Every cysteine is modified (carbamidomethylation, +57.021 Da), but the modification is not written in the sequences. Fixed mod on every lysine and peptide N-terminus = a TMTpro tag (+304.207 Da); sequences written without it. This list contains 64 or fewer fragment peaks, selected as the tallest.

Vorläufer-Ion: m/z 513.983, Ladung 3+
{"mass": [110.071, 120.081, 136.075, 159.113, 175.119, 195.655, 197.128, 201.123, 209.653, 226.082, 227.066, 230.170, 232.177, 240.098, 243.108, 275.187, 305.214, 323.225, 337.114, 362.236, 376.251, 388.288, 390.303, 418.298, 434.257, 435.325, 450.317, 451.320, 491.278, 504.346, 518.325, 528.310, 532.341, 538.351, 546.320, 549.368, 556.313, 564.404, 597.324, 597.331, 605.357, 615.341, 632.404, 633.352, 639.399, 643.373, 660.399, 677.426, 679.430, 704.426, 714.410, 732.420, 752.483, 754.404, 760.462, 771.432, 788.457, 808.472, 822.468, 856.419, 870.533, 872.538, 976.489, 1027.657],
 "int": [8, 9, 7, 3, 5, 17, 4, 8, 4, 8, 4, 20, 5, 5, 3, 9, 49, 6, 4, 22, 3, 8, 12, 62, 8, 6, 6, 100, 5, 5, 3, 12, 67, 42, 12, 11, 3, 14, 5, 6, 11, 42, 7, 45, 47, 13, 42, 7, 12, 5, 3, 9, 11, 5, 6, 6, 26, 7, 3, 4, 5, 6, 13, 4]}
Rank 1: LNQQLTSK
Confidence: confident
Mods: only the fixed ones
Chemical formula: C55[13C]14H120N14[15N]4O20
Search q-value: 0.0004
Protein match: Golgb1 protein (Golgb1, B2RWW2)
Precursor neutral mass: 1538.927 Da
Marked peaks:
243.108  internal NQ
305.214  intact tag
390.303  a1
418.298  b1
451.320  y1
504.346  a2
532.341  b2
538.351  y2
632.404  a3
639.399  y3
643.373  b3-NH3
660.399  b3
752.483  y4
760.462  a4
771.432  b4-NH3
788.457  b4

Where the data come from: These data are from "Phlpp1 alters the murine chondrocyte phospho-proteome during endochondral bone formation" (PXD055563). This one is from Mus musculus. The sample: material: chondrocytes; extract: total protein (unenriched); fraction: 01. The sample was digested using trypsin. What were the spectra measured on? Orbitrap Fusion Lumos.